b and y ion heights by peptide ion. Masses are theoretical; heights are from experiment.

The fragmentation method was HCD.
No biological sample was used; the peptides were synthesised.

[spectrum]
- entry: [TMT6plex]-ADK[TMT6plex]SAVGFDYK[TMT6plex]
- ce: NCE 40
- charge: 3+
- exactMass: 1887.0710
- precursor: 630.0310
301.207 18 b1
376.276 42 y1
387.250 12 b3^2
416.234 60 b2
430.766 35 b4^2
466.284 61 b5^2
515.818 29 b6^2
539.339 100 y2
544.329 26 b7^2
617.863 7 b8^2
654.366 22 y3
675.377 66 b9^2
736.929 19 y9^2
756.909 4 b10^2
794.443 5 y10^2
801.434 9 y4
858.456 39 y5
860.524 4 b4
931.561 6 b5
957.524 9 y6
1028.561 5 y7
1030.630 4 b6
1087.651 3 b7
1115.593 5 y8
1234.720 1 b8
1349.747 5 b9

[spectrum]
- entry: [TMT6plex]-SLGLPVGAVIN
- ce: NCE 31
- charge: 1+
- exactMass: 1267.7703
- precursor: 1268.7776
317.202 8 b1
430.286 11 b2
487.308 40 b3
600.392 100 b4
669.393 20 y7
697.445 10 b5
782.477 2 y8
796.513 35 b6
853.534 22 b7
924.572 51 b8
1023.640 56 b9
1136.724 34 b10

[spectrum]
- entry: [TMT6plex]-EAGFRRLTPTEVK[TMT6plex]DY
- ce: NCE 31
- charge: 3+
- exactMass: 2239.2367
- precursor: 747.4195
359.213 80 b1
473.775 60 b6^2
634.340 20 b4
725.909 60 y10^2
744.412 100 b11^2
753.434 80 y4
790.441 20 b5
793.946 20 b12^2
882.477 20 y5
941.523 40 y14^2
1080.578 60 y7

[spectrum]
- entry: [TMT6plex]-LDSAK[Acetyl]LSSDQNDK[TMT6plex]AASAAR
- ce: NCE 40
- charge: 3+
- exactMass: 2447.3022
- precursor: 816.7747
175.119 63 y1
246.156 12 y2
317.193 9 y3
343.254 36 b1
393.732 6 b5^2
404.225 17 y4
452.282 65 y7^2
458.281 100 b2
475.262 20 y5
509.796 8 y8^2
545.313 36 b3
546.299 22 y6
566.817 7 y9^2
616.350 53 b4
630.847 39 y10^2
731.876 5 y12^2
775.392 5 y13^2
786.456 95 b5
831.934 7 y14^2
899.540 28 b6
903.557 28 y7
986.572 10 b7
987.531 9 b14^2
996.021 8 y17^2
1018.584 7 y8
1137.603 7 b18^2
1188.631 20 b9
1260.686 11 y10
1545.759 4 b12
1549.777 9 y13

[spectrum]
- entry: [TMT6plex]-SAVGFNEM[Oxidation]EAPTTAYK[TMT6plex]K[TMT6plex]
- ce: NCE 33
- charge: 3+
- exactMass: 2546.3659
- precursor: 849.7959
317.202 42 b1
367.270 6 y2^2
376.276 47 y1
388.239 87 b2
448.802 11 y3^2
484.321 17 y4^2
487.308 88 b3
534.845 17 y5^2
544.329 96 b4
585.368 4 y6^2
633.895 82 y7^2
669.413 33 y8^2
691.398 85 b5
733.534 33 y2
733.935 8 y9^2
805.441 76 b6
896.597 33 y3
934.483 71 b7
967.634 32 y4
1068.682 26 y5
1081.519 4 b8
1086.556 2 b16^2
1169.729 20 y6
1210.561 7 b9
1266.782 100 y7
1281.598 8 b10
1337.819 17 y8
1466.862 8 y9

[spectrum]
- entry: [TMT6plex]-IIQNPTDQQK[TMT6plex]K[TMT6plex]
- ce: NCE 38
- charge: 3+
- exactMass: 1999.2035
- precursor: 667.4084
343.254 81 b1
367.270 9 y2^2
376.276 75 y1
431.300 9 y3^2
456.338 45 b2
495.329 100 y4^2
552.843 13 y5^2
584.397 46 b3
651.893 81 y7^2
698.440 57 b4
708.914 27 y8^2
733.534 15 y2
772.943 25 y9^2
812.975 10 b10^2
829.486 46 y10^2
989.651 15 y4
1011.567 36 b7
1104.678 9 y5
1302.778 24 y7

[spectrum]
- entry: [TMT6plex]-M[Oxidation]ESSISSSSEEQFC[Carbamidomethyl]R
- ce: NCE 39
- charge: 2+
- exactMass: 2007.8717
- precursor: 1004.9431
175.119 99 y1
335.150 31 y2
377.206 30 b1
482.218 36 y3
506.248 14 b2
593.280 27 b3
610.277 100 y4
680.312 16 b4
739.319 83 y5
793.396 20 b5
868.362 25 y6
955.394 34 y7
967.460 9 b7
1042.426 35 y8
1129.458 34 y9
1216.490 65 y10
1329.574 32 y11
1416.606 32 y12
1503.638 33 y13
1632.681 14 y14

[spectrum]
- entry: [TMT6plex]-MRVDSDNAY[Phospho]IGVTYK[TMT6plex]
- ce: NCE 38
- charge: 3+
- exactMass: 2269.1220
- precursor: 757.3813
259.160 5 b2^2
366.207 56 b4^2
376.276 75 y1
409.723 5 b5^2
467.237 89 b6^2
517.312 4 b2
524.258 65 b7^2
539.339 60 y2
559.777 88 b8^2
640.387 87 y3
681.292 100 b9^2
726.852 5 y10^2
731.407 16 b4
737.834 10 b10^2
739.455 20 y4
766.344 17 b11^2
796.477 87 y5
815.879 3 b12^2
909.561 23 y6
933.466 13 b6
1047.509 9 b7
1118.546 8 b8
1152.590 3 y7
1337.670 3 y9

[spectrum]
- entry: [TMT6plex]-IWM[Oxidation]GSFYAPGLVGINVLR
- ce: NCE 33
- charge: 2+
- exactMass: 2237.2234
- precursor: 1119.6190
175.119 27 y1
288.203 4 y2
343.254 100 b1
387.271 4 y3
529.334 43 b2
614.398 4 y5
671.420 15 y6
676.369 11 b3
733.390 4 b4
770.488 7 y7
820.422 6 b5
967.491 8 b6
1037.647 57 y10
1108.684 20 y11
1130.554 11 b7
1201.591 17 b8
1271.747 12 y12
1418.815 6 y13
1505.848 4 y14
1562.869 11 y15
1567.818 1 b12

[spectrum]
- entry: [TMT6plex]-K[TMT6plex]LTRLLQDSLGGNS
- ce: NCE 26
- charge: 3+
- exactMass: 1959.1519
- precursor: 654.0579
106.050 9 y1
220.093 26 y2
277.114 7 y3
294.218 5 b1^2
334.136 19 y4
350.760 2 b2^2
401.284 5 b3^2
447.220 7 y5
479.334 7 b4^2
534.252 9 y6
592.418 12 b6^2
656.447 19 b7^2
713.961 53 b8^2
757.477 56 b9^2
814.019 77 b10^2
842.530 72 b11^2
871.040 100 b12^2
928.062 26 b13^2

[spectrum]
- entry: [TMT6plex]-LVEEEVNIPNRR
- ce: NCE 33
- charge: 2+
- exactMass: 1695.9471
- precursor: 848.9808
175.119 100 y1
343.254 37 b1
442.323 23 b2
542.316 8 y4
571.365 20 b3
700.408 19 b4
761.925 26 b11^2
829.450 27 b5
928.519 5 b6
997.554 6 y8
1042.562 33 b7
1155.646 30 b8
1255.639 6 y10
1354.707 6 y11
1522.843 27 b11

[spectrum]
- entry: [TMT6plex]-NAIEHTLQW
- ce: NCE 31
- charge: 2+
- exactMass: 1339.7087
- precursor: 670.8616
205.097 4 y1
333.156 14 y2
344.213 3 b1
397.722 57 b5^2
415.250 12 b2
446.240 1 y3
448.245 100 b6^2
504.787 25 b7^2
528.334 21 b3
547.287 1 y4
568.817 54 b8^2
657.377 76 b4
684.346 3 y5
794.436 35 b5
895.484 27 b6
1008.568 17 b7
1136.626 1 b8

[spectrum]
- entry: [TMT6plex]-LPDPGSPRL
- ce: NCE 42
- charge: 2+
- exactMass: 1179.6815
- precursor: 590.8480
343.254 51 b1
385.256 6 y3
440.307 2 b2
529.309 2 y5
555.334 58 b3
626.362 100 y6
709.408 2 b5
796.440 2 b6
838.442 3 y8